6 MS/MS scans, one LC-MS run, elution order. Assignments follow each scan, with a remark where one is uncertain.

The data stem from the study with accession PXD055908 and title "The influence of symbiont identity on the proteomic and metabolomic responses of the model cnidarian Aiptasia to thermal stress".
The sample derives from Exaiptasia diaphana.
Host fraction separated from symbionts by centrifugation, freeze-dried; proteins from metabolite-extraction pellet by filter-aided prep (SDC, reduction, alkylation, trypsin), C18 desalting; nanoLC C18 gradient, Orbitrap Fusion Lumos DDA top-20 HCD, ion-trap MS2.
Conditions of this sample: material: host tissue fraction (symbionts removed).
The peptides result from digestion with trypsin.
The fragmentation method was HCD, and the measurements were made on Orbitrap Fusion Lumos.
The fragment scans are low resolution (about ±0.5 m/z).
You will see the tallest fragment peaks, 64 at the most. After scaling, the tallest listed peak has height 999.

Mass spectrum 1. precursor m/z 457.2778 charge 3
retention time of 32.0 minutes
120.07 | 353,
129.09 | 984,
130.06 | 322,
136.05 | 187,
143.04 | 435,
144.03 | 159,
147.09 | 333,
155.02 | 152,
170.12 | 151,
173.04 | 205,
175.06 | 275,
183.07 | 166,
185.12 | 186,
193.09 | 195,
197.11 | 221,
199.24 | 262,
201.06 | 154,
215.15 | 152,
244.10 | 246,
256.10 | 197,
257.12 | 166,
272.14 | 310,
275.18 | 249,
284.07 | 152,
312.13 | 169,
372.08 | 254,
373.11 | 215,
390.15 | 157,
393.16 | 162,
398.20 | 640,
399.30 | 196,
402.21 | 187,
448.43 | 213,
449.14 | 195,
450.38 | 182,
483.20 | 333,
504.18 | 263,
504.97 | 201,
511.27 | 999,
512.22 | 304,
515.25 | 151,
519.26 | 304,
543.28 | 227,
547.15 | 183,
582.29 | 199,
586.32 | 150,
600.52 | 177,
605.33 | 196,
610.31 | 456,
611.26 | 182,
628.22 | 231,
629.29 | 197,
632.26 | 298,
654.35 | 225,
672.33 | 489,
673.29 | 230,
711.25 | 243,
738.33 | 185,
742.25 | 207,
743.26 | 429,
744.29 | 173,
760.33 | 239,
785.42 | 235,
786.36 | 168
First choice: RIQLVQIEDKK (confident, 99%)
Calculated monoisotopic mass: 1368.8089 Da
Precursor mass error: +1.9 ppm
Organism: Exaiptasia diaphana
Neutral mass: 1368.812 Da
Residues the ladder does not order: R1-Q3
Marked peaks: 129.09 -> a(1)+ or y(1)-H2O+, 147.09 -> y(1)+, 256.10 -> b(4)++, 275.18 -> y(2)+, 390.15 -> y(3)+, 398.20 -> b(3)+, 399.30 -> b(3)+ M+1, 511.27 -> b(4)+, 512.22 -> b(4)+ M+1, 519.26 -> y(4)+, 610.31 -> b(5)+, 611.26 -> b(5)+ M+1, 632.26 -> y(5)+, 738.33 -> b(6)+, 760.33 -> y(6)+

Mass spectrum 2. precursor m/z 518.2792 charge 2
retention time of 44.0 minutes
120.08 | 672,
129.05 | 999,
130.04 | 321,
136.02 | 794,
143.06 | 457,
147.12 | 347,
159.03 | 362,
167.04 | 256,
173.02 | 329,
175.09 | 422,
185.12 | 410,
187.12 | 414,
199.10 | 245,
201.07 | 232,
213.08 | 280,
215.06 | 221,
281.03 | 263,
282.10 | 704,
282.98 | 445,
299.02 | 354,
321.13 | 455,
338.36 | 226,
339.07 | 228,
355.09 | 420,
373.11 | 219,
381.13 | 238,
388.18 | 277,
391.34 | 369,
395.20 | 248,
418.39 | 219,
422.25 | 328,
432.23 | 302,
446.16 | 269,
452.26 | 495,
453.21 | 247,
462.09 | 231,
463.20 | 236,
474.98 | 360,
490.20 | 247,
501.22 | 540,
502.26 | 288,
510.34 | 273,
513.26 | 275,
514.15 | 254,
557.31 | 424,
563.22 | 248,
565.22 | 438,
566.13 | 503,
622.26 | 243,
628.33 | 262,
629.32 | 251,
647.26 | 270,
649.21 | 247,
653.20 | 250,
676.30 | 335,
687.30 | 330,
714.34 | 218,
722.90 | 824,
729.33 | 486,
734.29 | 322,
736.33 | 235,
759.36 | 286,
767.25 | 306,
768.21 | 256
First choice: unknown
Neutral mass: 1034.544 Da

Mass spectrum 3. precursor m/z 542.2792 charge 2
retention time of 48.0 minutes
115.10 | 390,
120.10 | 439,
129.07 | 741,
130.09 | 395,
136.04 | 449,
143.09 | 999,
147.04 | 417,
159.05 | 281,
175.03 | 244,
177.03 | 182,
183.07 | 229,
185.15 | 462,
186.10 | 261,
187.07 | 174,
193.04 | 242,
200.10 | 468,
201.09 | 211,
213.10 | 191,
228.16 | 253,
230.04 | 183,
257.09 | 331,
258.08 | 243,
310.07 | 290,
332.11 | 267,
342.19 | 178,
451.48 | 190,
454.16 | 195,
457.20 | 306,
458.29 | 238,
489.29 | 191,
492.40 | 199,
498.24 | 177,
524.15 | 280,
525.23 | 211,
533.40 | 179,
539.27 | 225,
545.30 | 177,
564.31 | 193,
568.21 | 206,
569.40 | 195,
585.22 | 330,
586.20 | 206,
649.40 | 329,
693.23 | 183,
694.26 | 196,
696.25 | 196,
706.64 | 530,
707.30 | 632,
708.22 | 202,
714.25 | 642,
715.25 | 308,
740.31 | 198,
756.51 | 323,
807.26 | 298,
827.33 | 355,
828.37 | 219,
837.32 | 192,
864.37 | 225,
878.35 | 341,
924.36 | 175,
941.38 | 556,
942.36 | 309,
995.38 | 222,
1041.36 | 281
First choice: AANLEQFYK (confident, 99%)
Calculated monoisotopic mass: 1082.5397 Da
Precursor mass error: +3.9 ppm
Neutral mass: 1082.544 Da
Residues the ladder does not order: none
Marked peaks: 115.10 -> a(2)+, 120.10 -> imm F, 129.07 -> y(1)-H2O+, 136.04 -> imm Y, 143.09 -> b(2)+, 147.04 -> y(1)+, 257.09 -> b(3)+, 310.07 -> y(2)+, 457.20 -> y(3)+, 533.40 -> prec-H2O++, 568.21 -> y(4)-NH3+, 585.22 -> y(4)+, 696.25 -> y(5)-H2O+, 714.25 -> y(5)+, 715.25 -> y(5)+ M+1, 827.33 -> y(6)+, 828.37 -> y(6)+ M+1, 924.36 -> y(7)-NH3+, 941.38 -> y(7)+, 942.36 -> y(7)+ M+1, 995.38 -> y(8)-NH3+

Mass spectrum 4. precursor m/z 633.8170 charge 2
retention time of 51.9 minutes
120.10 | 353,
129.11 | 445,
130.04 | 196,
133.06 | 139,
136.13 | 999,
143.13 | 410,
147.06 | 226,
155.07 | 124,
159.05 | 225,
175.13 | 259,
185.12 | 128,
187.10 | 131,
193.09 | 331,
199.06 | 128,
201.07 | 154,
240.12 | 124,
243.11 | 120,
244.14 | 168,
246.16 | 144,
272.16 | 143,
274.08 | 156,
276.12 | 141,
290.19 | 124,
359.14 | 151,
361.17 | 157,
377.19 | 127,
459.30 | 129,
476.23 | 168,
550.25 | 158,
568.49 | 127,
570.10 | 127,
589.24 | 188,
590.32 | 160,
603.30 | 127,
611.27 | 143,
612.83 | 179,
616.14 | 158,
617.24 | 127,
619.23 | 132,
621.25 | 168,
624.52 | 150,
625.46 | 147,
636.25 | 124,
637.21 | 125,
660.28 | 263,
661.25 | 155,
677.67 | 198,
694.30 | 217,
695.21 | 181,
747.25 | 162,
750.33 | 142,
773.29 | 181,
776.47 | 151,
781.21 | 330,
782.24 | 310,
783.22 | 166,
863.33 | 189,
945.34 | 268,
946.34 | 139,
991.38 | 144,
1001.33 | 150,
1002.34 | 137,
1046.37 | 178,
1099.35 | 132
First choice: GYTGDIAIDDVK (confident, 99%)
Calculated monoisotopic mass: 1265.6139 Da
Precursor mass error: +4.3 ppm
Organism: Exaiptasia diaphana
Neutral mass: 1265.619 Da
Residues the ladder does not order: G1-Y2, G4-A7
Marked peaks: 129.11 -> y(1)-H2O+, 136.13 -> imm Y, 147.06 -> y(1)+, 193.09 -> a(2)+, 246.16 -> y(2)+, 361.17 -> y(3)+ or b(4)-H2O+, 476.23 -> y(4)+, 589.24 -> y(5)+, 660.28 -> y(6)+ or b(7)-H2O+, 773.29 -> y(7)+ or b(8)-H2O+, 945.34 -> y(9)+, 946.34 -> y(9)+ M+1, 1046.37 -> y(10)+

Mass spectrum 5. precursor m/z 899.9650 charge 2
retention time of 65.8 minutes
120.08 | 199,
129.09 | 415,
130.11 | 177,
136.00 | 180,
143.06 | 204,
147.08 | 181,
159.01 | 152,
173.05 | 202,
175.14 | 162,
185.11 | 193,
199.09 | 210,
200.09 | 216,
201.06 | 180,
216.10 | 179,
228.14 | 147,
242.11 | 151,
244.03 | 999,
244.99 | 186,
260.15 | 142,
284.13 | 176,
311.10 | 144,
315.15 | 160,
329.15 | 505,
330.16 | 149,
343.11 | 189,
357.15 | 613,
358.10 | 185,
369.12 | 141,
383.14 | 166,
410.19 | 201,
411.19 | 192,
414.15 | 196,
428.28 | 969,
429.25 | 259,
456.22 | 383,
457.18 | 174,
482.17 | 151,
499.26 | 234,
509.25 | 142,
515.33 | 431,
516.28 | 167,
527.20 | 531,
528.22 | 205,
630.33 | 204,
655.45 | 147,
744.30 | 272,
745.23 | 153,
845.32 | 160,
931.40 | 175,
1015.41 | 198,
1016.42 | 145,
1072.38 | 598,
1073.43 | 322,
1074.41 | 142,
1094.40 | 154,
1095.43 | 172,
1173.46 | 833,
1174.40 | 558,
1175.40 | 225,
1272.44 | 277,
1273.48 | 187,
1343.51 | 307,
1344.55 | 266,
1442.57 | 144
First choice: not identified
Neutral mass: 1797.915 Da

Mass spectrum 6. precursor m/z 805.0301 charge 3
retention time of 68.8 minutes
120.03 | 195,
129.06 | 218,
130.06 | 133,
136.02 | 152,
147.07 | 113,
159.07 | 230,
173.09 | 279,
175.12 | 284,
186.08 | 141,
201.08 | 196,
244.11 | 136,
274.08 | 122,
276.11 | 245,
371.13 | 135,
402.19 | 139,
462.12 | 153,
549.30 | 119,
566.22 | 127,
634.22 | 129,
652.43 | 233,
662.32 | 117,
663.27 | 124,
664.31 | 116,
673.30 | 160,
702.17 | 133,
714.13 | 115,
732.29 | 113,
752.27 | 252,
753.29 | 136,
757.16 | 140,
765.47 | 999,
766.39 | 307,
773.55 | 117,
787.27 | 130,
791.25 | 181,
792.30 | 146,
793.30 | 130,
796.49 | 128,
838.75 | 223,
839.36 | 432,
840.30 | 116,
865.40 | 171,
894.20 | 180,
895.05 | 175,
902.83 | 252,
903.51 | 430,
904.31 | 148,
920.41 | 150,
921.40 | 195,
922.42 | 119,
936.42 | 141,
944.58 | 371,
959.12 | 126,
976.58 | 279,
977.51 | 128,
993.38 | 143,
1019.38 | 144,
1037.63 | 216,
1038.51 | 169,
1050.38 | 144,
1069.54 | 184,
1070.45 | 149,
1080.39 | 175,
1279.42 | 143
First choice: DC[Carbamidomethyl]WM[Oxidation]QFPEQRPEFSAIAER (confident, 99%)
Calculated monoisotopic mass: 2412.0627 Da
Precursor mass error: +2.4 ppm
Organism: Exaiptasia diaphana
Neutral mass: 2412.068 Da
Residues the ladder does not order: D1-C2, P7-E8, Q9-R10, P11-E18
Marked peaks: 120.03 -> imm F, 159.07 -> imm W, 175.12 -> y(1)+, 276.11 -> b(2)+, 462.12 -> b(3)+, 652.43 -> y(11)++, 765.47 -> y(13)++, 839.36 -> y(14)++, 902.83 -> y(15)++, 976.58 -> y(16)++, 1019.38 -> y(9)+, 1069.54 -> y(17)++